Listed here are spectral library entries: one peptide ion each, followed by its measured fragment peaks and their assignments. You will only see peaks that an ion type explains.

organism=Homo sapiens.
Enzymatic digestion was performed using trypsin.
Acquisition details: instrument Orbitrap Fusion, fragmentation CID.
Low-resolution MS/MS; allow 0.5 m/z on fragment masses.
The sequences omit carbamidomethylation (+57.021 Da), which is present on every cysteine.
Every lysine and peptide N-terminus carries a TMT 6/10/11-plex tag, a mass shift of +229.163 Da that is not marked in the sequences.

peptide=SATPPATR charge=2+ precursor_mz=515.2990
175.2 <2> "y1"; 388.3 <4> "b2"; 461.4 <3> "a3"; 489.3 <10> "b3"; 506.1 <100> "parent-H2O(2+)"; 541.3 <6> "y5";
586.5 <3> "b4"; 642.4 <3> "y6"; 754.4 <5> "b6"; 755.5 <3> "b6 M+1"; 855.5 <3> "b7"
Certainty: firm